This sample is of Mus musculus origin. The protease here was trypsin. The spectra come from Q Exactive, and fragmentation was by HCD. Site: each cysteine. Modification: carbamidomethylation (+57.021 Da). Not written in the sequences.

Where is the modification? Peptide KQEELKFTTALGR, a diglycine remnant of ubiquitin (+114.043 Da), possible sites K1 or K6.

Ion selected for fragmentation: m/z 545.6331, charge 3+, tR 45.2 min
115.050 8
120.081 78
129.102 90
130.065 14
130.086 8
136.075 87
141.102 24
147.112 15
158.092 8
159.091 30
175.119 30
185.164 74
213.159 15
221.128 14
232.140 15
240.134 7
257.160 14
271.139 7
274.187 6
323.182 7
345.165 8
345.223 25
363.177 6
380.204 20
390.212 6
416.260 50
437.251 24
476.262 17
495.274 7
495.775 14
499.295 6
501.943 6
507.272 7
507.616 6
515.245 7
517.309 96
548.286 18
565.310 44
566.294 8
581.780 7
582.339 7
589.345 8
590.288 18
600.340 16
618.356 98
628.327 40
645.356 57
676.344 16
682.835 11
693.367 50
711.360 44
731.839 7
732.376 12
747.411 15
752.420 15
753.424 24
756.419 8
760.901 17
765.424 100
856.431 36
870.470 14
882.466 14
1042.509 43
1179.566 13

The modified residue is K6: KQEELK(+114.04)FTTALGR. Fits K6, not K1: b2 at 257.160, b4 at 515.245 and b5 at 628.327.

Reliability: 99%
Peaks accounted for: 175.119 (y1) | 232.140 (y2) | 345.223 (y3) | 416.260 (y4) | 517.309 (y5) | 618.356 (y6) | 765.424 (y7) | 257.160 (b2) | 515.245 (b4) | 628.327 (b5) | 870.470 (b6) | 158.092 (y1-NH3) | 499.295 (y5-H2O) | 600.340 (y6-H2O) | 747.411 (y7-H2O) | 495.274 (y8-H2O++) | 495.775 (y8-NH3++) | 240.134 (b2-NH3) | 120.081 (b2-H2O++) | 693.367 (b11-H2O++) | 390.212 (int(K(+114.04)F))